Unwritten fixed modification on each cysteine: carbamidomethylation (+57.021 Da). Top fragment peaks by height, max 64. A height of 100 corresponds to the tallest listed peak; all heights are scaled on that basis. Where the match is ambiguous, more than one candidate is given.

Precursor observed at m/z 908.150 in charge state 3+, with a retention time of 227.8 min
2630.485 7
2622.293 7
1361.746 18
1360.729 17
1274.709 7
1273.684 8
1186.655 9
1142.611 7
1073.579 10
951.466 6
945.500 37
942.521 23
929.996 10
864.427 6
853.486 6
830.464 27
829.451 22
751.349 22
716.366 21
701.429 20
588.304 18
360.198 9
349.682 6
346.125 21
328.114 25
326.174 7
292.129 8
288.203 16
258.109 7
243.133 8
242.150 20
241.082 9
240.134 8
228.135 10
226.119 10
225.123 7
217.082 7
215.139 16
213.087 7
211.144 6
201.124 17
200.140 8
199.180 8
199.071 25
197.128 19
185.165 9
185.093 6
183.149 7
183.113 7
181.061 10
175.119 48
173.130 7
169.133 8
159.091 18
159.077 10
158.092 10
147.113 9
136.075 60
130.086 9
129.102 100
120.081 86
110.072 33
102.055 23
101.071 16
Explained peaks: 175.119 [y1], 288.203 [y2], 701.429 [y6], 830.464 [y7], 945.500 [y8], 1073.579 [y9], 1360.729 [y12], 217.082 [b2], 346.125 [b3], 158.092 [y1-NH3], 199.071 [b2-H2O], 328.114 [b3-H2O], 102.055 [a1], 101.071 [immonium Q], 136.075 [immonium Y]
Candidates:
  ESEIQYLKQEISSLKDELQTALR isolated at M+1: 90%
Chemical formula: C118H197N31O42
Monoisotopic mass: 2720.4232 Da
Source protein: Myosin phosphatase Rho-interacting protein (MPRIP, Q6WCQ1)
Organism: Homo sapiens
Measured neutral mass: 2721.428 Da (M+1 peak)
Residues the ladder does not order: E1-S2, I4-I11, S12-L14, L18-A21

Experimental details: This one is from Homo sapiens. Experimental condition: material: primary fibroblasts; treatment: untreated control; extract: nuclear protein fraction; method: LC-MS/MS Q Exactive, data-dependent, label-free. The protease here was trypsin. The fragments were produced by HCD.